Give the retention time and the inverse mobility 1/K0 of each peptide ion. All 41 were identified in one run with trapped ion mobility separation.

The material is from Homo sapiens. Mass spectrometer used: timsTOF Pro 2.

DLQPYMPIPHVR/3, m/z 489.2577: 69.3 min, 1/K0 0.792
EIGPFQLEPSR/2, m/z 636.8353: 67.9 min, 1/K0 0.946
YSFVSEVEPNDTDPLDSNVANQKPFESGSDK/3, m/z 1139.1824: 77.0 min, 1/K0 1.084
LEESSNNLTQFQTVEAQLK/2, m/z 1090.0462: 74.2 min, 1/K0 1.267
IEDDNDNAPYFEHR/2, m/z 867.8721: 43.8 min, 1/K0 1.094
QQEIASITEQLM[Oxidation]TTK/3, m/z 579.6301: 66.2 min, 1/K0 0.905
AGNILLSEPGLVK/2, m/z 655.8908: 70.3 min, 1/K0 1.005
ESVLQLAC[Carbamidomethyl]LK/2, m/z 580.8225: 71.6 min, 1/K0 0.928
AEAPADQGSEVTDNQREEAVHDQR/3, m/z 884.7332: 32.1 min, 1/K0 0.996
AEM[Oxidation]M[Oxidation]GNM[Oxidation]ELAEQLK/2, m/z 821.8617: 45.0 min, 1/K0 1.060
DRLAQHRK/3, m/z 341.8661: 20.4 min, 1/K0 0.706
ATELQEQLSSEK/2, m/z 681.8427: 43.9 min, 1/K0 0.991
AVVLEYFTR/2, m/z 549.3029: 70.4 min, 1/K0 0.897
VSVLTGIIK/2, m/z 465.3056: 66.8 min, 1/K0 0.835
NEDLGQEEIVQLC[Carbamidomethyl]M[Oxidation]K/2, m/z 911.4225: 65.2 min, 1/K0 1.133
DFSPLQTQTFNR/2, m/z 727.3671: 65.5 min, 1/K0 1.013
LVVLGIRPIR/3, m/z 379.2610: 63.8 min, 1/K0 0.808
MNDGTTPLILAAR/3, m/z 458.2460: 65.4 min, 1/K0 0.820
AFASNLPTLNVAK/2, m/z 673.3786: 68.8 min, 1/K0 1.006
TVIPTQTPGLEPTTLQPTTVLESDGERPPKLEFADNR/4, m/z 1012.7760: 84.3 min, 1/K0 1.146
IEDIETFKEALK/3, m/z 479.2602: 62.7 min, 1/K0 0.850
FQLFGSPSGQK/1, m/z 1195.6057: 61.2 min, 1/K0 1.422
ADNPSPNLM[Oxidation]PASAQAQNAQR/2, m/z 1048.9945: 42.2 min, 1/K0 1.197
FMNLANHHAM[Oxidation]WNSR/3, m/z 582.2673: 43.3 min, 1/K0 0.954
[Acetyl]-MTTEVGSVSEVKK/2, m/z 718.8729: 54.3 min, 1/K0 1.059
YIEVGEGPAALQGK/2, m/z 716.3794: 58.8 min, 1/K0 1.007
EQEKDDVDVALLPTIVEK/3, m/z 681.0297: 77.3 min, 1/K0 0.991
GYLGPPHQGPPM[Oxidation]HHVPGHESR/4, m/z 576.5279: 27.8 min, 1/K0 0.893
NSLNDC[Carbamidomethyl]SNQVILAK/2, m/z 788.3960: 51.9 min, 1/K0 1.064
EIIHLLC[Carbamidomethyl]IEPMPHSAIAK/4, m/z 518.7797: 75.3 min, 1/K0 0.871
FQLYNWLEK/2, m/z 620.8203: 82.1 min, 1/K0 0.972
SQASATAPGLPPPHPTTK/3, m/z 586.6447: 39.4 min, 1/K0 0.917
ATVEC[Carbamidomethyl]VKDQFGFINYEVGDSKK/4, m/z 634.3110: 68.0 min, 1/K0 0.918
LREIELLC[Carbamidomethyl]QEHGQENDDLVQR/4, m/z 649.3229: 60.5 min, 1/K0 0.919
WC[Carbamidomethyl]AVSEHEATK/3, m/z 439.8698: 30.7 min, 1/K0 0.808
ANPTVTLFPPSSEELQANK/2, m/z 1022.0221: 73.5 min, 1/K0 1.213
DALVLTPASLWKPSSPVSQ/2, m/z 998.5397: 91.1 min, 1/K0 1.224
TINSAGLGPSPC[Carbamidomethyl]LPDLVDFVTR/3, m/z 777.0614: 100.2 min, 1/K0 0.946
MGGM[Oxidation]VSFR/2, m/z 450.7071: 39.6 min, 1/K0 0.798
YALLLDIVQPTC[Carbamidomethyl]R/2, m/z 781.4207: 87.8 min, 1/K0 1.059
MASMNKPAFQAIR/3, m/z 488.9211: 49.2 min, 1/K0 0.855